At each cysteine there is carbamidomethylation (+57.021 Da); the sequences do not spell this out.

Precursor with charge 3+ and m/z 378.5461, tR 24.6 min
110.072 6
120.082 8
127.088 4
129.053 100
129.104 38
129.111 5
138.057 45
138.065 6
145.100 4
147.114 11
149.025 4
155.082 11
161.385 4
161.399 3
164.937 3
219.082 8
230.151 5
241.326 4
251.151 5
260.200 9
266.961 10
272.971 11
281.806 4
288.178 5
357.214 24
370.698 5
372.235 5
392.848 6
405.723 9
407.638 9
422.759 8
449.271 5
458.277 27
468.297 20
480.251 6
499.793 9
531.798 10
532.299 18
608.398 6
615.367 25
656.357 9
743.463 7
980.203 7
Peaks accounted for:
y1 +K 147.114
y2 +L 260.200
y4 +AH 468.297
y5 +F 615.367
y6 +K 743.463
y6++ 372.235
y7++ +T 422.759
y8++ +A 458.277
y9++ +M[+15.9949] 531.798
b2 +AM[+15.9949] 219.082
y1-H2O 129.104
y8-H2O++ 449.271
y9-CH4SO++ 499.793
b2-CH4SO 155.082
p-CH4SO+++ 357.214
H immonium 110.072
F immonium 120.082
Top candidate: AM[+15.9949]ATKFAHLK
Match probability: 99%
Other contenders: n/a
Modified residues: oxidation on M2
Formula: C51H84N14O13S
Calculated mass: 1132.6063 Da
Bonds covered: 8 of 9
From protein: TBC1 domain family member 25 (TBC1D25, Q3MII6)
Observed mass: 1132.616 Da
Residues the ladder does not order: A7-H8

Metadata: Species: Homo sapiens. Protein digestion was performed with trypsin. Fragmentation | HCD.